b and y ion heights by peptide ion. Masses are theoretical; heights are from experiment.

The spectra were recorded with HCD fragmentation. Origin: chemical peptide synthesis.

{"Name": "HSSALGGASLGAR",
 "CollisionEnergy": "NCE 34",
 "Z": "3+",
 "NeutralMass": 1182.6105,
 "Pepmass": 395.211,
 "peaks": [[175.119,100,"y1"],[246.156,4,"y2"],[303.178,57,"y3"],[416.262,3,"y4"],[496.251,5,"b5"],[503.294,63,"y5"],[681.331,5,"b8"]]}

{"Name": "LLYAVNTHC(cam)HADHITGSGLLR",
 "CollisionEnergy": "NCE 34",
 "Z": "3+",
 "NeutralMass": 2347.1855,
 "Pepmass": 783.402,
 "peaks": [[175.119,32,"y1"],[227.175,63,"b2"],[288.203,4,"y2"],[390.239,28,"b3"],[458.309,5,"y4"],[461.276,11,"b4"],[477.280,6,"y9^2"],[534.793,3,"y10^2"],[545.341,6,"y5"],[560.344,2,"b5"],[602.362,27,"y6"],[638.841,7,"y12^2"],[698.327,4,"b12^2"],[703.410,100,"y7"],[718.857,22,"y13^2"],[766.857,4,"b13^2"],[787.386,39,"y14^2"],[816.494,41,"y8"],[837.910,24,"y15^2"],[894.932,57,"y16^2"],[944.466,35,"y17^2"],[953.553,69,"y9"],[979.984,55,"y18^2"],[1061.516,53,"y19^2"],[1068.580,27,"y10"],[1118.058,5,"y20^2"],[1139.617,34,"y11"],[1209.583,4,"b10"],[1276.676,39,"y12"],[1280.620,3,"b11"],[1395.647,6,"b12"],[1436.706,25,"y13"],[1573.765,9,"y14"]]}

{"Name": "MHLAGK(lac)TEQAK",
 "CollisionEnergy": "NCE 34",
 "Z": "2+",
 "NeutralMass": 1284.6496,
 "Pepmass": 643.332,
 "peaks": [[147.113,7,"y1"],[218.150,6,"y2"],[269.107,100,"b2"],[346.208,7,"y3"],[382.191,40,"b3"],[406.210,1,"b7^2"],[453.228,5,"b4"],[470.731,1,"b8^2"],[475.251,6,"y4"],[510.249,1,"b5"],[576.299,11,"y5"],[577.812,20,"y10^2"],[710.365,4,"b6"],[776.415,3,"y6"],[811.413,2,"b7"],[833.436,23,"y7"],[904.473,54,"y8"],[940.456,3,"b8"],[1017.557,59,"y9"],[1068.514,3,"b9"],[1154.616,2,"y10"]]}

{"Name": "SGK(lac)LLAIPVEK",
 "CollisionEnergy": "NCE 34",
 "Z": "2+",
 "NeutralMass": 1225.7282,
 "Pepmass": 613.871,
 "peaks": [[145.061,3,"b2"],[147.113,14,"y1"],[276.155,14,"y2"],[345.177,84,"b3"],[375.224,3,"y3"],[458.261,12,"b4"],[472.277,100,"y4"],[571.345,3,"b5"],[585.361,12,"y5"],[642.382,3,"b6"],[656.398,20,"y6"],[769.482,31,"y7"],[882.566,22,"y8"]]}